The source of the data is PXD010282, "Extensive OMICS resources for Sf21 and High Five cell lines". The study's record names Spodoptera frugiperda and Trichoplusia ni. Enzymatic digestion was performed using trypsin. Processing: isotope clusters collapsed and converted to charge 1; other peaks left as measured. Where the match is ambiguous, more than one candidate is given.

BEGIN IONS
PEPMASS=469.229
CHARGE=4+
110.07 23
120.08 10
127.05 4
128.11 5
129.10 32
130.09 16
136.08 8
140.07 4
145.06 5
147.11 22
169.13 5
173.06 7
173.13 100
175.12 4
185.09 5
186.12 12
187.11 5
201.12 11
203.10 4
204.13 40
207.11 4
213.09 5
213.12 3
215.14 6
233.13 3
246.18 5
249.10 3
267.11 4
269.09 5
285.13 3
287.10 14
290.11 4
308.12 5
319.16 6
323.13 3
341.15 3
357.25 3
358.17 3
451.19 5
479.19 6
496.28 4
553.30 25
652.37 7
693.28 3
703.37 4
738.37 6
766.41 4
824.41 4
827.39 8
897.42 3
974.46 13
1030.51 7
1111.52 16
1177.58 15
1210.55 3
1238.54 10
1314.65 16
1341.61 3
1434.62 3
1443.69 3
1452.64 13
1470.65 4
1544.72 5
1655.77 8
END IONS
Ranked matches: {"SLETEHFTRPEEVDGK": 0.99}
Modified residues: none; Elemental formula: C80H124N22O30; Intensity explained: 59%; Bond coverage: 9 of 15; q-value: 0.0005; Measured neutral mass: 1872.887 Da; Order not fixed by the main ion series: S1-L2, T8-V13
Marked peaks: [(110.07, "H immonium"), (120.08, "F immonium"), (129.10, "y1-H2O"), (130.09, "y1-NH3"), (145.06, "internal DG-CO"), (147.11, "y1"), (173.06, "internal DG"), (173.13, "a2"), (186.12, "y2-H2O"), (187.11, "y2-NH3"), (201.12, "b2"), (204.13, "y2"), (249.10, "internal EH-H2O"), (267.11, "internal EH"), (285.13, "internal HF"), (319.16, "y3"), (1030.51, "y9"), (1177.58, "y10"), (1314.65, "y11"), (1443.69, "y12"), (1544.72, "y13"), (1655.77, "y14-H2O")]